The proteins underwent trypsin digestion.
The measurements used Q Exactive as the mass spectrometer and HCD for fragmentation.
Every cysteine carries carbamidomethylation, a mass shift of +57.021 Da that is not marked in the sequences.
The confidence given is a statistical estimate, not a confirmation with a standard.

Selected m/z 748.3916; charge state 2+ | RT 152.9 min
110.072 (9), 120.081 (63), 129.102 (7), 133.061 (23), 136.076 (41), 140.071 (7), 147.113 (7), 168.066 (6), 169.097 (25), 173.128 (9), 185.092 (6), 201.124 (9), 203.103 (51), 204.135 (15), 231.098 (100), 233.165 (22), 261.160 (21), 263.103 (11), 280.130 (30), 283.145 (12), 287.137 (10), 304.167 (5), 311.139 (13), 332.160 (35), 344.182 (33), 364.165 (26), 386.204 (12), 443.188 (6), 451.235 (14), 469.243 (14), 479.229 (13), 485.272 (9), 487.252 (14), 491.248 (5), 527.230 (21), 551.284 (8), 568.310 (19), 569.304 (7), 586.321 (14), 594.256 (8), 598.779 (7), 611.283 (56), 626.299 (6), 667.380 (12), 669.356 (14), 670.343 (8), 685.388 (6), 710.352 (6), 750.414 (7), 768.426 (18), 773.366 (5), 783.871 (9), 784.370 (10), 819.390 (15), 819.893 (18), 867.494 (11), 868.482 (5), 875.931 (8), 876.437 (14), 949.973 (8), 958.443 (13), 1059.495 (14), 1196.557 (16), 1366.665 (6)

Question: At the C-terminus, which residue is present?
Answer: N, that is, asparagine.

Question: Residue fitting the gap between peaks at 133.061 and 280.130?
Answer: The distance between the peaks is 147.069, which fits the residue mass of phenylalanine (F), 147.068.

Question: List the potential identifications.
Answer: TVTNAVVTVPAYFN [0.99]

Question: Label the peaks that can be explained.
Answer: 133.061 (y1+) | 280.130 (y2+) | 611.283 (y5+) | 710.352 (y6+) | 201.124 (b2+) | 487.252 (b5+) | 586.321 (b6+) | 685.388 (b7+) | 263.103 (y2-NH3+) | 594.256 (y5-NH3+) | 469.243 (b5-H2O+) | 568.310 (b6-H2O+) | 667.380 (b7-H2O+) | 768.426 (b8-H2O+) | 867.494 (b9-H2O+) | 868.482 (b9-NH3+) | 173.128 (a2+) | 287.137 (int(TNA)) | 332.160 (int(PAY)) | 386.204 (int(VTNA)) | 479.229 (int(PAYF)) | 120.081 (imm F) | 136.076 (imm Y)

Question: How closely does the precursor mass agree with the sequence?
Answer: The calculated m/z is 748.3932, so the error is -2.1 ppm.

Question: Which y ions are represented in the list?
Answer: y1, y2, y5 and y6.

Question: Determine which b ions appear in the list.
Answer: b2, b5, b6 and b7.

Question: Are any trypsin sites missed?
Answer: The peptide contains none.